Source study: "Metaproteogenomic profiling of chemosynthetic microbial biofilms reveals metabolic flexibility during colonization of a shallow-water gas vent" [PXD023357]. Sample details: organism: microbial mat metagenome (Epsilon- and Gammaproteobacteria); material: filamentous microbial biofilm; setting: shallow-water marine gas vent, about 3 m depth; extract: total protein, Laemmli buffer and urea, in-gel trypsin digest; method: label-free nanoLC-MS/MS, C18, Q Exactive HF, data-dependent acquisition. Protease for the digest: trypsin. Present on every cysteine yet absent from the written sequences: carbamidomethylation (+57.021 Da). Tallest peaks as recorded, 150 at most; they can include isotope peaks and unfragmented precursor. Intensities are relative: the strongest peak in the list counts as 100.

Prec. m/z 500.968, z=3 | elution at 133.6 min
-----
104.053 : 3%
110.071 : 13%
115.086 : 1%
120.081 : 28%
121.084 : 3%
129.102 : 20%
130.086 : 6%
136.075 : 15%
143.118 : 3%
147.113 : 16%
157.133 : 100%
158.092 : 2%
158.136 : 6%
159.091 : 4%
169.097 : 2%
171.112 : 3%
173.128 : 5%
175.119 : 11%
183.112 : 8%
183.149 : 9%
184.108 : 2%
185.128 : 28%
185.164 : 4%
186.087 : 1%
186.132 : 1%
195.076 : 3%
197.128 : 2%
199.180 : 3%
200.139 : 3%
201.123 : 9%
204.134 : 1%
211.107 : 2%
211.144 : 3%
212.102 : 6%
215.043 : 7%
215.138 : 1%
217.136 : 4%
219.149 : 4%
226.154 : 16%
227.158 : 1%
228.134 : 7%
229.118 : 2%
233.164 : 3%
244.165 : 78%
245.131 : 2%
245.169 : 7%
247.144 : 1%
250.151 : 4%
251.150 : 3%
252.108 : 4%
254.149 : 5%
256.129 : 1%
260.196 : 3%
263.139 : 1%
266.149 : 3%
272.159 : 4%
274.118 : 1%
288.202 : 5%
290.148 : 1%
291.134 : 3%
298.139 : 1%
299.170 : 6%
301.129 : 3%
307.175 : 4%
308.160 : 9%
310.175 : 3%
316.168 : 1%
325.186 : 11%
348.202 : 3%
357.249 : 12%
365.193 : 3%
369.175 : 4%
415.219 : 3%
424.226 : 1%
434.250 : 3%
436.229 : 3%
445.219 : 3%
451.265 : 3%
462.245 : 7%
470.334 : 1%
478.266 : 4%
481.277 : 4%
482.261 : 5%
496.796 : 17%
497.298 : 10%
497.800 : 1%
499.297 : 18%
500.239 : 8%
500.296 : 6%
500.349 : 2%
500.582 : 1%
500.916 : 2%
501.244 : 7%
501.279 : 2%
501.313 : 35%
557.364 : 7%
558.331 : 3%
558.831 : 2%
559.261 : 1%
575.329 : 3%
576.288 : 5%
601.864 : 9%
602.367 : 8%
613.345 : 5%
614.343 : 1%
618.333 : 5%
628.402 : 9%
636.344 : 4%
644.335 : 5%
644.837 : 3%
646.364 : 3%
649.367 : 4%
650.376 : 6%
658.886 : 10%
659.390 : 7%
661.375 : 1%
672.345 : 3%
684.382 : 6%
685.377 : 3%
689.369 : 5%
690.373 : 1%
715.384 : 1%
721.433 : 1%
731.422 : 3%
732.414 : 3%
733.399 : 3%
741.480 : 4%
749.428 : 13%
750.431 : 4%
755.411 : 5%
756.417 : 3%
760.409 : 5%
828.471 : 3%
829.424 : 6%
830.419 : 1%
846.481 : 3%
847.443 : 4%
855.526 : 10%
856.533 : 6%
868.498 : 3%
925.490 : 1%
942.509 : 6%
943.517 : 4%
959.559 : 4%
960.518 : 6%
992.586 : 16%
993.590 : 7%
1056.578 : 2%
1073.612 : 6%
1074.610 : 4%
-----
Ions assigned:
ion	m/z
y1 +K	147.113
y2 +P	244.165
y3 +L	357.249
y4 +I	470.334
y5 +S	557.364
y6 +A	628.402
y7 +I	741.480
y8 +N	855.526
y9 +H	992.586
y9(2+)	496.796
y11(2+) +PI	601.864
y12(2+) +N	658.886
b2 +AI	185.128
b3 +N	299.170
b6 +PIH	646.364
b7 +N	760.409
y1-18	129.102
y1-17	130.086
y2-18	226.154
y12-17(2+)	650.376
a2	157.133
a7	732.414
int. SI-28	173.128
int. SI-18	183.112
int. PI-28	183.149
int. NP-28	184.108
int. IN-28	200.139
int. SI	201.123
int. PI	211.144
int. NP	212.102
int. IN	228.134
int. IH	251.150
int. HN	252.108
int. IAS-18	254.149
int. IAS	272.159
int. INP	325.186
int. PIH	348.202
int. IHN	365.193
int. HNIA	436.229
int. NPIH	462.245
int. PIHNI	575.329
imm. H	110.071
a2 iso1	158.136
b2 iso1	186.132
y2-18 iso1	227.158
y2 iso1	245.169
y9(2+) iso1	497.298
y9(2+) iso2	497.800
y11(2+) iso1	602.367
y12(2+) iso1	659.390
y8 iso1	856.533
y9 iso1	993.590
Best match: AINPIHNIASILPK
Probability correct: 0.99
Modified residues: none | Molecular formula: C69H117N19O18 | Calculated mass: 1499.8824 Da | Bonds covered: 11 of 13 | Observed mass: 1499.882 Da | Order taken from the database: A1-I2, P4-I5